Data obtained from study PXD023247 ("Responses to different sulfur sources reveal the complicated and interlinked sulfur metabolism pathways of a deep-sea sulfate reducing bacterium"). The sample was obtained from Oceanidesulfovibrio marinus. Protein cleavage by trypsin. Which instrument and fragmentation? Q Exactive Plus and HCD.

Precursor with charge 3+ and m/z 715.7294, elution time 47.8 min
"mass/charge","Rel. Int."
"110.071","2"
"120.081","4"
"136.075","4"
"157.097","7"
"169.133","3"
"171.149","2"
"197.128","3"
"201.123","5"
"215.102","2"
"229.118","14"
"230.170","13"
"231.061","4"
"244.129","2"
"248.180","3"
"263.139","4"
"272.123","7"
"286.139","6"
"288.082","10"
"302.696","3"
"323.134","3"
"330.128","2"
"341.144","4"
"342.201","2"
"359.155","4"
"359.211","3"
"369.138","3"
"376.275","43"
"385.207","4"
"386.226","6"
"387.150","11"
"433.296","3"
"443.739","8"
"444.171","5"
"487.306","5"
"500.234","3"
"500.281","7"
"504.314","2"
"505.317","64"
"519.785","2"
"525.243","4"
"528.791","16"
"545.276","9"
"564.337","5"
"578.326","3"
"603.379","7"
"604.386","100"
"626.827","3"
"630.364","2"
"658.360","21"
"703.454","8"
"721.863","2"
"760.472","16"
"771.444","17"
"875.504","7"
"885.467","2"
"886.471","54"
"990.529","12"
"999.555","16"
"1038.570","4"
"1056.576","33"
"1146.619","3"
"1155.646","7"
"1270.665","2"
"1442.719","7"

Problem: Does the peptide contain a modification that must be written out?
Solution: Yes, list a TMT 6/10/11-plex tag on the N-terminus, deamidation on N11 and a TMT 6/10/11-plex tag on K16.

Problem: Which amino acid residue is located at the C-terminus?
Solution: Lysine (K).

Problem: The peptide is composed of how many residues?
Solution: Peptide length = 16 residues.

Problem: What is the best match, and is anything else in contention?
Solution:
1. [TMT6plex]-EGELLDLGVDN[Deamidated]GVVEK[TMT6plex] | high, 99%

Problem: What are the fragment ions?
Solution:
int(GV): 157.097
int(LD-CO): 201.123
int(VD): 215.102
int(LD): 229.118
tag ion: 230.170
int(DN[Deamidated]): 231.061
int(GVD): 272.123
int(DLG): 286.139
int(DN[Deamidated]G): 288.082
y3++: 302.696
int(VDN[Deamidated]): 330.128
int(LLD): 342.201
b1+: 359.211
y1+: 376.275
int(DLGV): 385.207
int(GVDN[Deamidated]): 387.150
y2-H2O+: 487.306
y2+: 505.317
b3+: 545.276
y3+: 604.386
a4+: 630.364
b4+: 658.360
y4+: 703.454
y5+: 760.472
b5+: 771.444
y6+: 875.504
y15-NH3++: 885.467
b6+: 886.471
y7+: 990.529
b7+: 999.555
b8-H2O+: 1038.570
b8+: 1056.576
y9+: 1146.619
b9+: 1155.646
b10+: 1270.665
b12+: 1442.719

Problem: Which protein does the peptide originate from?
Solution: Protein RecA (recA, A0ABX6NL52), residues 278 to 293.

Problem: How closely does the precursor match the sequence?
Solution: The error is +2.1 ppm relative to the theoretical m/z of 715.7279.